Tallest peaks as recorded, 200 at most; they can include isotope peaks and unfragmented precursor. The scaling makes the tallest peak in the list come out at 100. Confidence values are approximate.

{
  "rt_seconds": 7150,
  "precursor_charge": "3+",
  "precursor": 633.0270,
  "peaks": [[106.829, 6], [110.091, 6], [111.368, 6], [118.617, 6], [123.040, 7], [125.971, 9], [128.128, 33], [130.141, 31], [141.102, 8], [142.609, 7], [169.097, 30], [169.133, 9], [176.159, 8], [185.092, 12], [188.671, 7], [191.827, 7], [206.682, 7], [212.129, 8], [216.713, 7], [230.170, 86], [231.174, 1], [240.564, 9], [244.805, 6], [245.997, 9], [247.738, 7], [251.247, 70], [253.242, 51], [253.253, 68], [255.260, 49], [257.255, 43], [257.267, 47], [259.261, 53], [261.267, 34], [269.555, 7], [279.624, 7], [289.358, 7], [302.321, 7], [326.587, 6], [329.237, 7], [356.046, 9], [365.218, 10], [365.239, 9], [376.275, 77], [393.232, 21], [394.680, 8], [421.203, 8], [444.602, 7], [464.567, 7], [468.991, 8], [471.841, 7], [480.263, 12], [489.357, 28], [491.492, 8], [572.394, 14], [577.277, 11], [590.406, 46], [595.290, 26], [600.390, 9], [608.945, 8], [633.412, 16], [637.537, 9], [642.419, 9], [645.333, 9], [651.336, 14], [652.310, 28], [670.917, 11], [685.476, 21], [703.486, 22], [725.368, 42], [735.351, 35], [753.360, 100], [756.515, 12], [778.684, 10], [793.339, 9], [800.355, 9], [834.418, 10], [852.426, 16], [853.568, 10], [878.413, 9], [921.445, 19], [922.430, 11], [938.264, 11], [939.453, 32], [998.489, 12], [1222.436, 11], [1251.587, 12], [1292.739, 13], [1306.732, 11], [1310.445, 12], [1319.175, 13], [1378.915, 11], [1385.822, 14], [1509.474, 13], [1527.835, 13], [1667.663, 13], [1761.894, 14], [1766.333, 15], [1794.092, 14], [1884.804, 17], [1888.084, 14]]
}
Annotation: 128.128 tag reporter; 130.141 tag reporter; 230.170 whole tag; 231.174 whole tag isotope; 365.239 a1; 376.275 y1; 393.232 b1; 480.263 b2; 489.357 y2; 572.394 y3-H2O; 577.277 b3-H2O; 590.406 y3; 595.290 b3; 652.310 b4; 685.476 y4-H2O; 703.486 y4; 725.368 a5; 735.351 b5-H2O; 753.360 b5; 756.515 y5-H2O; 834.418 b6-H2O; 852.426 b6; 853.568 y6-H2O; 921.445 b7-H2O; 939.453 b7
Top candidate: [TMT6plex]-YSDGTVSSPALTIK[TMT6plex]
Estimated probability: 99%
PTMs: a TMT 6/10/11-plex tag on the N-terminus and a TMT 6/10/11-plex tag on K14
Elemental formula: C79[13C]8H143N17[15N]2O27
Explained intensity: 41%
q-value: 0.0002
Protein match: Obscurin-RhoGEF (MGAL_10B050380, A0A8B6D3Z8)
Measured neutral mass: 1896.059 Da
Stretches of unproven order: S8-A10

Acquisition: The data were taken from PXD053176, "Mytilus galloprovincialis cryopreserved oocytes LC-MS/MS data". The origin of the sample is Mytilus galloprovincialis. Sample details: material: oocytes; multiplexed conditions: seawater control, DMSO 1.5 M, ethylene glycol 1.5 M, each cryoprotectant with flash freezing or monitored slow freezing; fraction: 5. The proteins had been digested by trypsin. Instrument: LTQ Orbitrap Elite.